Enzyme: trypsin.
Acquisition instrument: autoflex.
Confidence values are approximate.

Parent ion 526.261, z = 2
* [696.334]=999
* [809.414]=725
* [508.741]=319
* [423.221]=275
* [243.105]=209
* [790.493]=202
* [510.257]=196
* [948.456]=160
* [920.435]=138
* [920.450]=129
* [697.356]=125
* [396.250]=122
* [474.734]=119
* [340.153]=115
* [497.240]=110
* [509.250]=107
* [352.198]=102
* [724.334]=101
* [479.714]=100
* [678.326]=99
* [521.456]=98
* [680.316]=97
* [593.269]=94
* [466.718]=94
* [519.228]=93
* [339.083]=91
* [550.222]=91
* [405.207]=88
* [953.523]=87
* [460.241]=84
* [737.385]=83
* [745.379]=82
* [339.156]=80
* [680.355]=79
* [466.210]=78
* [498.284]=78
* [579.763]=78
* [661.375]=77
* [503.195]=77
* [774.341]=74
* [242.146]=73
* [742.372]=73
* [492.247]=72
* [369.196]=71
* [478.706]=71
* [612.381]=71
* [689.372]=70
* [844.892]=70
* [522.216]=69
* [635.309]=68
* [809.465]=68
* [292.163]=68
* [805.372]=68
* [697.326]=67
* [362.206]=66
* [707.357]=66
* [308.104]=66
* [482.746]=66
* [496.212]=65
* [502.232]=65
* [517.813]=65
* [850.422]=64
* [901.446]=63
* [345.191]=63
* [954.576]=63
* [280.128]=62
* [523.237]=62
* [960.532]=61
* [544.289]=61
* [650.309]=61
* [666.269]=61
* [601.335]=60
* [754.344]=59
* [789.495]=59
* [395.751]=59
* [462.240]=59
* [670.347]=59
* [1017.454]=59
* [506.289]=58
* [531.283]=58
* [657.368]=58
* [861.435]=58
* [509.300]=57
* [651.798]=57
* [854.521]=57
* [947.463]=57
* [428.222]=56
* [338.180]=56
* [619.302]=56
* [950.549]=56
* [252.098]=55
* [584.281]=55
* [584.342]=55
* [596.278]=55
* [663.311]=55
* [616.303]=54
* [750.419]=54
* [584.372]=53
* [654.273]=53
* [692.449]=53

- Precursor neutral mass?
  1050.507 Da = 2 × (m/z − 1.00728).

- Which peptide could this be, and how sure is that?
  NQIWSFEK (0.95)

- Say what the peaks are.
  [(243.105, "b2"), (338.180, "b3-H2O"), (340.153, "y5-NH3 2+"), (405.207, "y6 2+"), (423.221, "y3"), (460.241, "y7-H2O 2+"), (492.247, "y4-H2O"), (510.257, "y4"), (678.326, "y5-H2O"), (696.334, "y5"), (809.414, "y6"), (920.450, "y7-NH3")]